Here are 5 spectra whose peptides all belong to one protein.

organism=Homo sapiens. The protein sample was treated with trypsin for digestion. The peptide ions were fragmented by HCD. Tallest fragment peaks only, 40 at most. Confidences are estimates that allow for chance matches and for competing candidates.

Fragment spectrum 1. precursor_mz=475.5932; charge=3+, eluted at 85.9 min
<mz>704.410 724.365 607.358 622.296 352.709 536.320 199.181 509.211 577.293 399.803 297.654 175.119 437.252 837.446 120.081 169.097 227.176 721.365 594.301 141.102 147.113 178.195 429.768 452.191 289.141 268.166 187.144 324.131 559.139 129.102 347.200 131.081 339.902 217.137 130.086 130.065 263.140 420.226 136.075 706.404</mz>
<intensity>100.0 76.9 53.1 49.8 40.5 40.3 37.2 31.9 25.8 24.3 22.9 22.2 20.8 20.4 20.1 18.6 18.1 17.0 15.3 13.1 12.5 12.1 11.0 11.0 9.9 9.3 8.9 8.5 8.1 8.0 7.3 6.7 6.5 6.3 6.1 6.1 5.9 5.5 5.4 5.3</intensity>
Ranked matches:
* ADHQGIVPAVYVR	99%
Fragment ions: 136.075 = imm(Y); 141.102 = internal-PA-CO; 169.097 = internal-PA; 175.119 = y1; 263.140 = internal-VY; 268.166 = internal-VPA; 324.131 = b3; 352.709 = y6 2+; 420.226 = y3-NH3; 437.252 = y3; 452.191 = b4; 509.211 = b5; 536.320 = y4; 594.301 = a6; 607.358 = y5; 622.296 = b6; 704.410 = y6; 721.365 = b7

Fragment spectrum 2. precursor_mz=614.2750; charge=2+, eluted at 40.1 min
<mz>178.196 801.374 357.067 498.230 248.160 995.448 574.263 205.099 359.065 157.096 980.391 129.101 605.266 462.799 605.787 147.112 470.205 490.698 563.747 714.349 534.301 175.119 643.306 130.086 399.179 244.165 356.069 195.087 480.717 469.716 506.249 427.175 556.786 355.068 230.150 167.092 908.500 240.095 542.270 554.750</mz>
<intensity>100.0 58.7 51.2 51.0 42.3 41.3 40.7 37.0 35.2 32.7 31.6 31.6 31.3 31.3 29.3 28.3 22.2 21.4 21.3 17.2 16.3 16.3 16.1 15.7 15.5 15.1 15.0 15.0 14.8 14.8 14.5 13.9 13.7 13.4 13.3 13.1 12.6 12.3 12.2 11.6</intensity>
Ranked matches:
* TMGHSAHEETK	99%
Fragment ions: 129.101 = y1-H2O; 130.086 = y1-NH3; 147.112 = y1; 167.092 = internal-GH-CO; 195.087 = internal-GH; 205.099 = a2; 230.150 = y2-H2O; 248.160 = y2; 399.179 = a4; 427.175 = b4; 469.716 = y8 2+; 490.698 = b9 2+; 498.230 = y9 2+; 506.249 = y4; 554.750 = y10-H2O 2+; 563.747 = y10 2+; 605.266 = p-H2O 2+; 643.306 = y5; 714.349 = y6; 801.374 = y7; 980.391 = b9; 995.448 = y9

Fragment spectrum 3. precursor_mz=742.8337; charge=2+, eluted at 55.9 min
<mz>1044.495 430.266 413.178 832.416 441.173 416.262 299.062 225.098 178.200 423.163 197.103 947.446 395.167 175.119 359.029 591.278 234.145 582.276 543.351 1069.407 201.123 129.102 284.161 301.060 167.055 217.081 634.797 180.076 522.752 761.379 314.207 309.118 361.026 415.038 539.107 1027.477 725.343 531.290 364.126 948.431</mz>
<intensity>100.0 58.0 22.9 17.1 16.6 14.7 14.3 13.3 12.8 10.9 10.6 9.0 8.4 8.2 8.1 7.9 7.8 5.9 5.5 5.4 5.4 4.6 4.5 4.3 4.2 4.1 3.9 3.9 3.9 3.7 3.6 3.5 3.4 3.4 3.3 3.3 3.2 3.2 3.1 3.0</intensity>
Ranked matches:
* SESHPDATEDLQR	99%
Fragment ions: 175.119 = y1; 197.103 = internal-SH-CO; 217.081 = b2; 225.098 = internal-SH; 413.178 = a4; 416.262 = y3; 423.163 = b4-H2O; 441.173 = b4; 522.752 = y9 2+; 531.290 = y4; 582.276 = y10-H2O 2+; 591.278 = y10 2+; 634.797 = y11 2+; 761.379 = y6; 832.416 = y7; 947.446 = y8; 1027.477 = y9-NH3; 1044.495 = y9; 1069.407 = b10

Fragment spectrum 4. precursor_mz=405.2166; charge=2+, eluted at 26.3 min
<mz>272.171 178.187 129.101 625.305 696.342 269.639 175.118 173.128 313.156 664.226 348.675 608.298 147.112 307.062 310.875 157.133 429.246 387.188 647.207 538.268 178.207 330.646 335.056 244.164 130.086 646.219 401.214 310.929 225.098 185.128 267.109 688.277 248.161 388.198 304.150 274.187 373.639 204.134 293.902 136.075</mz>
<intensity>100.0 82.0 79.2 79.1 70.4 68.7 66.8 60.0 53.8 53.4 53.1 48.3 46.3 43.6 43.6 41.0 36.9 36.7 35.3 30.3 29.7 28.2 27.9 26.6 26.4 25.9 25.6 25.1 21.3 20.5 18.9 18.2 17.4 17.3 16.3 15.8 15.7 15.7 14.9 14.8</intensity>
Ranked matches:
* IASHEPR	98%
Fragment ions: 157.133 = a2; 175.118 = y1; 185.128 = b2; 225.098 = internal-SH; 244.164 = a3; 267.109 = internal-HE; 272.171 = y2; 304.150 = y5-H2O 2+; 313.156 = y5 2+; 348.675 = y6 2+; 401.214 = y3; 625.305 = y5; 696.342 = y6

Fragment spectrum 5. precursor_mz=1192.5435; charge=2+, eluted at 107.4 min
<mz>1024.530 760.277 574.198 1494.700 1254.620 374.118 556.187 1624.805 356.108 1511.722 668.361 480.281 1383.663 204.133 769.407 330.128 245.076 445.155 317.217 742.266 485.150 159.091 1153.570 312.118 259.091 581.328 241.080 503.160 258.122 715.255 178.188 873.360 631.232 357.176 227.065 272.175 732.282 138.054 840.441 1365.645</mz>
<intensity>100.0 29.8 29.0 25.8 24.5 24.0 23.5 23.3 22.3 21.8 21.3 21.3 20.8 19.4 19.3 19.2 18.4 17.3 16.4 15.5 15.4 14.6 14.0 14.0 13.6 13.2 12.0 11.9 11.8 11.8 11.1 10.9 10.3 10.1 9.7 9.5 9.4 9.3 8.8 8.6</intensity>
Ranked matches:
* EDEEAWIQETEPSATSTYLGK	99%
Fragment ions: 159.091 = imm(W); 204.133 = y2; 227.065 = b2-H2O; 241.080 = internal-EE-H2O; 245.076 = b2; 258.122 = internal-AW; 259.091 = internal-EE; 312.118 = internal-EEA-H2O; 317.217 = y3; 330.128 = internal-EEA; 356.108 = b3-H2O; 357.176 = internal-PSAT; 374.118 = b3; 445.155 = internal-DEEA; 480.281 = y4; 485.150 = b4-H2O; 503.160 = b4; 556.187 = b5-H2O; 574.198 = b5; 581.328 = y5; 668.361 = y6; 732.282 = a6; 742.266 = b6-H2O; 760.277 = b6; 769.407 = y7; 840.441 = y8; 873.360 = b7; 1024.530 = y10; 1153.570 = y11; 1254.620 = y12; 1365.645 = y13-H2O; 1383.663 = y13; 1494.700 = y14-NH3; 1511.722 = y14; 1624.805 = y15

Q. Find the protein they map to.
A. Spectrin alpha chain, erythrocytic 1 (SPTA1, P02549).